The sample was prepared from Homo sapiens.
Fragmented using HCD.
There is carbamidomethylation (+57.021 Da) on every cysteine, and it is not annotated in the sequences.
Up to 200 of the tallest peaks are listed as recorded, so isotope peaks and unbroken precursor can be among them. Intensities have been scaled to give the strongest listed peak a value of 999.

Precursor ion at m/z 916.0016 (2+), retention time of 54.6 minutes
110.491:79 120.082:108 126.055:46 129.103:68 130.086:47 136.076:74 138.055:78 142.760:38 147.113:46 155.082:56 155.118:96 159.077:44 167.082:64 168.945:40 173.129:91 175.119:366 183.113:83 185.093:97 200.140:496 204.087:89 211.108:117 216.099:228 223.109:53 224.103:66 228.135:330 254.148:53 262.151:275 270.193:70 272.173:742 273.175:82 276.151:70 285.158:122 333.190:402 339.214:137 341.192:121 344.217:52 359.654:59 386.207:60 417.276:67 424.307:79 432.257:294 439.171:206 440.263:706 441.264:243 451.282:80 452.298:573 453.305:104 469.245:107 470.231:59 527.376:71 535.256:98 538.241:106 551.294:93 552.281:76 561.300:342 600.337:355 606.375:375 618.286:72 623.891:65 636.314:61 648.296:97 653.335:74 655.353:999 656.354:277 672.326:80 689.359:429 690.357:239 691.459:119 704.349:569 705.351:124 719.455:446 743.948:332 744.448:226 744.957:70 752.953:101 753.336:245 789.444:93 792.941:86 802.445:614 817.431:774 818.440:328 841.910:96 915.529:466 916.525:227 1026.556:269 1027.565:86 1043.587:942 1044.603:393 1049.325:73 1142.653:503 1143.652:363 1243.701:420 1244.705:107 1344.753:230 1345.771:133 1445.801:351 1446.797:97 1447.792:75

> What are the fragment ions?
175.12 = y1 +R; 262.15 = y2 +S; 333.19 = y3 +A; 432.26 = y4 +V; 561.30 = y5 +E; 802.45 = y7 +LQ; 1043.59 = y9 +QL; 1243.70 = y11 +TV; 1344.75 = y12 +T; 1445.80 = y13 +T; 228.14 = b2 +NL; 285.16 = b3 +G; 386.21 = b4 +T; 1142.65 = b11; 1026.56 = y9-NH3; 211.11 = b2-NH3; 469.25 = b5-H2O; 470.23 = b5-NH3; 672.33 = b7-NH3; 200.14 = a2; 159.08 = internal-GT; 1027.57 = y9-NH3 M+1; 1143.65 = b11 M+1; 1244.71 = y11 M+1; 1446.80 = y13 M+1; 1447.79 = y13 M+2

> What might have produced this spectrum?
1. NLGTTTTVQLLQEVASR - confident

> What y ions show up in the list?
y1, y2, y3, y4, y5, y7, y9, y11, y12 and y13.

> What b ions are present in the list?
b2, b3, b4 and b11.

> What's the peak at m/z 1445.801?
m/z 1445.801 is identified as y13, representing the last 13 residues (TTTVQLLQEVASR), charge 1+.

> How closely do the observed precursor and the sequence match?
Referenced to the computed m/z of 915.9996, the error is +2.2 ppm.